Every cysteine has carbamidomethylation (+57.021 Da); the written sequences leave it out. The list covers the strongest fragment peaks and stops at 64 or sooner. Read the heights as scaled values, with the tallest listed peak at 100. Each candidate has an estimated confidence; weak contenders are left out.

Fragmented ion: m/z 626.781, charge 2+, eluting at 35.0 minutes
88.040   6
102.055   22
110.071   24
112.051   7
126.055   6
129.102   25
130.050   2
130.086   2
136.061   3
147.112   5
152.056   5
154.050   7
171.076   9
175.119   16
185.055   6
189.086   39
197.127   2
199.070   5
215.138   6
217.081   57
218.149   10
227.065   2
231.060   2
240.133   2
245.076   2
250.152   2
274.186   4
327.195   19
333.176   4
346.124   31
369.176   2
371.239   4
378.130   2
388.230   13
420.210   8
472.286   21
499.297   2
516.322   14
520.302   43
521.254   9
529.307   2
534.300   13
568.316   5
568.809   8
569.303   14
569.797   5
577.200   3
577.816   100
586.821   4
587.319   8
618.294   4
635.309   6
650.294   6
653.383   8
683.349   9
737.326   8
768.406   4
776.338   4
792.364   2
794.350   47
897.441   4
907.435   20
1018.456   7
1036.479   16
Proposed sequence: SEELGSETSDAK
Confidence: near certain
Modifications: none; Formula: C49H81N13O25; Calculated mass: 1251.5467 Da; Intensity explained: 44%; Cleavages seen: 10 of 11; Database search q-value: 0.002; Precursor neutral mass: 1251.547 Da; Cleavage: one end was not made by the enzyme; Stretches of unproven order: S1-E2
Identified fragments:
88.040: imm D
102.055: imm E
129.102: y1-H2O
130.086: y1-NH3
147.112: y1
189.086: a2
199.070: b2-H2O
217.081: b2
218.149: y2
333.176: y3
346.124: b3
420.210: y4
521.254: y5
650.294: y6
737.326: y7
776.338: y8-H2O
794.350: y8
907.435: y9
1018.456: y10-H2O
1036.479: y10

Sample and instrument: Species listed for the study: Macaca mulatta and Rattus norvegicus. Conditions of this sample: material: dorsolateral prefrontal cortex; time: 19.5 years of age; age group: aged, low tau phosphorylation; extract: heat-stable fraction, TiO2 phosphopeptide enrichment. Enzymatic digestion was performed using trypsin. The instrument was Q Exactive.